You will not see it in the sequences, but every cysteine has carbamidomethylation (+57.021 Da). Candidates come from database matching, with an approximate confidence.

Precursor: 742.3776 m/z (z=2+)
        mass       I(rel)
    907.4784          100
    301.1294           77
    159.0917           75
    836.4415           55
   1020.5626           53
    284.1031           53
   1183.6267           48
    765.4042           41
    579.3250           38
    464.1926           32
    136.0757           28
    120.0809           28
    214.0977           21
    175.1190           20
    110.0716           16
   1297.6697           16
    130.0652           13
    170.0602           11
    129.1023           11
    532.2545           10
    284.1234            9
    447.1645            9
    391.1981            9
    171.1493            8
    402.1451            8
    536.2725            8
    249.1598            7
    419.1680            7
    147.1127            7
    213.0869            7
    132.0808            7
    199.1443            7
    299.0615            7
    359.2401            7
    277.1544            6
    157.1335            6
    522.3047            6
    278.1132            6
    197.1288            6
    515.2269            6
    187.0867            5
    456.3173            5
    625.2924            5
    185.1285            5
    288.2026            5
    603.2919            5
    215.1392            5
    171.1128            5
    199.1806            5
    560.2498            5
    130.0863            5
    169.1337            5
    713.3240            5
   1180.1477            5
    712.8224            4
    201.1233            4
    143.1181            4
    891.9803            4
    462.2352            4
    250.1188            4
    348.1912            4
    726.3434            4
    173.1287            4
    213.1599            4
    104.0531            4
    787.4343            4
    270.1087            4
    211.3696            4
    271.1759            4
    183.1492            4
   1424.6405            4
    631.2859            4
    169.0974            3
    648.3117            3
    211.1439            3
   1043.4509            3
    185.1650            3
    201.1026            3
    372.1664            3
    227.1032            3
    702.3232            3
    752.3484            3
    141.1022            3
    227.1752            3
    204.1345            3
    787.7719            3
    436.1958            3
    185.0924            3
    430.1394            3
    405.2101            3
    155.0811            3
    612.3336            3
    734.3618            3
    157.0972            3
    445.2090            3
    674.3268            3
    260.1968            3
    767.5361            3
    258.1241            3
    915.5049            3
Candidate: WNYLAAWGYALR [very high, 99%]
Theoretical neutral mass: 1482.7408 Da
Error: -0.1 ppm
Matched intensity: 67%
Backbone bonds with an ion: 11 of 11
From protein: Sulfate-binding protein (cysP, Q0K9H7)
Residues: 156-167
Residues whose order the peaks leave open: none
Ions assigned: imm(Y) = 136.0757, LA-CO internal = 157.1335, imm(W) = 159.0917, y_1 = 175.1190, LA internal = 185.1285, YL-CO internal = 249.1598, NY-CO internal = 250.1188, AW internal = 258.1241, y_2-NH3 = 271.1759, YL internal = 277.1544, NY internal = 278.1132, b_2-NH3 = 284.1031, y_2 = 288.2026, b_2 = 301.1294, YLA internal = 348.1912, y_3 = 359.2401, NYL internal = 391.1981, GYAL internal = 405.2101, a_3 = 436.1958, b_3-NH3 = 447.1645, NYLA internal = 462.2352, b_3 = 464.1926, y_4 = 522.3047, b_4-NH3 = 560.2498, y_5 = 579.3250, b_5-NH3 = 631.2859, b_5 = 648.3117, b_6-NH3 = 702.3232, y_6 = 765.4042, y_7 = 836.4415, y_8 = 907.4784, y_9 = 1020.5626, y_10 = 1183.6267, y_11 = 1297.6697

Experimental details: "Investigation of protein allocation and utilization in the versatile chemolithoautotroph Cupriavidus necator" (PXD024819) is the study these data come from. Biological source: Cupriavidus necator H16. Conditions of this sample: strain: H16 (DSM 428); genome: GCA_000009285.2; material: whole cells; setting: chemostat steady state; medium: minimal medium, ammonium limitation (fructose carbon source); dilution rate: 0.20 per hour. Cleavage enzyme: trypsin. Fragmentation by HCD; spectra measured on Q Exactive HF.